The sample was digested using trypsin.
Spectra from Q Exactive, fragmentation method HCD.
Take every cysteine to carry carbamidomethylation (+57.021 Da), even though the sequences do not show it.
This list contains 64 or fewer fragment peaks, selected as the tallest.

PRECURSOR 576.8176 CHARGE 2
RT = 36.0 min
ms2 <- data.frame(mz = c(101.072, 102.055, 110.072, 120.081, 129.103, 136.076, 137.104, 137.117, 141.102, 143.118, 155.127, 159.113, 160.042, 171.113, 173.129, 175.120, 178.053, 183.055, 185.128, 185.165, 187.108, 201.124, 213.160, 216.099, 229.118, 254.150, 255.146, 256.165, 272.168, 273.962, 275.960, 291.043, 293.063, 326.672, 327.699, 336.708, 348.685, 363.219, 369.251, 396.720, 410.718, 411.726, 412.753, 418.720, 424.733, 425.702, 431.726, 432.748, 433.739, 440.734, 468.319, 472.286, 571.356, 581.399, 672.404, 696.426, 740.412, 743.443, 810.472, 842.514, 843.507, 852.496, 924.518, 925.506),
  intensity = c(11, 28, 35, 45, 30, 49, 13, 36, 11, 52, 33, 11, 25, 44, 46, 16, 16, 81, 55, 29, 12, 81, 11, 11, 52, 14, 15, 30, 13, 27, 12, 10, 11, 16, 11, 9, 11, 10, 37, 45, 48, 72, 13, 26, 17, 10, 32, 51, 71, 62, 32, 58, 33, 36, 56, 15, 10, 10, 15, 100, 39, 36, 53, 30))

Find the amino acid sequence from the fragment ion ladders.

For the precursor at m/z 576.8176 in charge state 2+, the neutral mass is 1151.621 Da.

y series (read from the C-terminus; start 19.018, water plus a proton):
y1 185.128: +166.110 = R(+10.01)
y2 256.165: +71.037 = A
y3 369.251: +113.086 = L/I
y4 468.319: +99.068 = V
y5 581.399: +113.080 = L/I
y6 696.426: +115.027 = D
y7 810.472: +114.046 = N
y8 924.518: +114.046 = N
Spacing between the final y ion and MH+: 228.11 = perhaps D + L/I, or E + V, or M + P (order unknown)

So far the sequence reads <gap 228.11>NNDLVLAR[Label:13C(6)15N(4)], with masses in place of the unread parts. Each L may be isoleucine.

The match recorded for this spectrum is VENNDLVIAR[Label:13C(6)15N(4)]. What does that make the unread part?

VE accounts for the 228.11 gap (calc. 228.111).
Whole peptide: calculated 1151.617 Da, measured 1151.621.

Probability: 0.99
Fragment assignments: imm. E = 102.055 | y1 = 185.128 | a2 = 201.124 | b2 = 229.118 | y2 = 256.165 | y3 = 369.251 | y4 = 468.319 | y5 = 581.399 | y6 = 696.426 | y7 = 810.472 | y8 = 924.518